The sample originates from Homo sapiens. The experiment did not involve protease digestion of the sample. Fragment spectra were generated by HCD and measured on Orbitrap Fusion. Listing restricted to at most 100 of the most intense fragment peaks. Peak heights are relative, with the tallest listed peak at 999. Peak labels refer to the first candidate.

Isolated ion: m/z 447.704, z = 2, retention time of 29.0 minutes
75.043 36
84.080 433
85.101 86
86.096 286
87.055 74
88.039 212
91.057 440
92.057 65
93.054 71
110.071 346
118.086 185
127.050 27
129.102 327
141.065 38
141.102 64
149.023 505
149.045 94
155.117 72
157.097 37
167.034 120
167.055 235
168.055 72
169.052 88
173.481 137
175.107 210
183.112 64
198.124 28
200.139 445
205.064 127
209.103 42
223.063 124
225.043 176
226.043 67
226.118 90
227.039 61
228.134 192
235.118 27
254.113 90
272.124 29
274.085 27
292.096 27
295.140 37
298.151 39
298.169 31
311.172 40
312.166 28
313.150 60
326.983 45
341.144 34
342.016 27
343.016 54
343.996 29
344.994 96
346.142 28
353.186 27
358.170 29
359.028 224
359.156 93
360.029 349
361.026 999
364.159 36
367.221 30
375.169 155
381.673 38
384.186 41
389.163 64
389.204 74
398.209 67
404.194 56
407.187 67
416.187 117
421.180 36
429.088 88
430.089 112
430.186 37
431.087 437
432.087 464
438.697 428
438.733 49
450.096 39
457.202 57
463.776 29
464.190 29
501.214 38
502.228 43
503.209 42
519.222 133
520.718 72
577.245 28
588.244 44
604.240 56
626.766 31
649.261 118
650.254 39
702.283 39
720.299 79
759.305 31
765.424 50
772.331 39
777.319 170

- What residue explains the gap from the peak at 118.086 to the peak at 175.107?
  The gap amounts to 57.021; the matching residue is glycine (G) at residue mass 57.021.

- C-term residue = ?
  Valine, i.e. V.

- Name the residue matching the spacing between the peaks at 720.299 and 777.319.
  gap=57.020; residue=glycine (G); residue mass=57.021

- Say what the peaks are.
  118.086	y1 +V
175.107	y2 +G
228.134	b2 +NI
375.169	b3 +M(+15.99)
519.222	b5 +GS
720.299	b7 +SN
777.319	b8 +G
157.097	y2-H2O
272.124	y3-NH3
358.170	y4-H2O
359.156	y4-NH3
502.228	y6-H2O
503.209	y6-NH3
649.261	y7-H2O
311.172	b3-CH4SO
501.214	b5-H2O
588.244	b6-H2O
702.283	b7-H2O
759.305	b8-H2O
87.055	a1
200.139	a2
438.697	precursor-H2O^2
274.085	internal-M(+15.99)GS-H2O
292.096	internal-M(+15.99)GS
86.096	Imm-L/I

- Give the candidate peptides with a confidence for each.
  - NIM(+15.99)GSSNGV, near certain

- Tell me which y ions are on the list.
  y1 and y2.

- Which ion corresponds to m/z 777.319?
  m/z 777.319 represents b8, namely the first 8 residues (NIMGSSNG), charge 1+.

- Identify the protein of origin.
  Tropomodulin-3 (TMOD3, Q9NYL9), residues 151 to 159.